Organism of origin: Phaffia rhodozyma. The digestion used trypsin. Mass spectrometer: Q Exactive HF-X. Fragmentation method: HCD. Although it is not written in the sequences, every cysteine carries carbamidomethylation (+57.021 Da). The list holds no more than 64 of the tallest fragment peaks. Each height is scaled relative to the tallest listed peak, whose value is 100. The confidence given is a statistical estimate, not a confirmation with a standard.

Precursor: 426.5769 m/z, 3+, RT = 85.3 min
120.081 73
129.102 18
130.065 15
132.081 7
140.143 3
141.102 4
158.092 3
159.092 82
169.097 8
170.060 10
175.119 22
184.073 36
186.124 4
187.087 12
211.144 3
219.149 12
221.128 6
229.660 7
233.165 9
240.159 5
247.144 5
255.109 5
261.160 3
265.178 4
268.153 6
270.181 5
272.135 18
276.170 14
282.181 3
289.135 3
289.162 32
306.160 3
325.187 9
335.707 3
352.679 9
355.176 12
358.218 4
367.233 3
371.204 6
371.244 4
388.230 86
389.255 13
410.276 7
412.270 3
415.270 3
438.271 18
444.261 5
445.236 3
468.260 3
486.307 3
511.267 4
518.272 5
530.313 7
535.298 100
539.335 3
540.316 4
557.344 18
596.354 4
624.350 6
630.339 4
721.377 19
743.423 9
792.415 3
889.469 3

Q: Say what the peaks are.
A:
120.08,immonium F
141.10,int. PA-CO
158.09,y1-NH3
159.09,immonium W
169.10,int. PA
175.12,y1
186.12,b3-H2O++
211.14,int. IP
219.15,int. FV-CO
247.14,int. FV
268.15,y4++
272.14,y2-NH3
276.17,b2
282.18,int. IPA
289.16,y2
352.68,y5-NH3++
355.18,int. PAW
371.20,y3-NH3
371.24,b3-H2O
388.23,y3
389.26,b3
410.28,int. KIPA
445.24,y7++
468.26,int. IPAW
486.31,b4
518.27,y4-NH3
535.30,y4
539.34,b5-H2O
540.32,b5-NH3
557.34,b5
721.38,y5
743.42,b6
792.42,y6
889.47,y7

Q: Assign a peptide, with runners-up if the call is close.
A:
  FKIPAWFVNR (almost certain)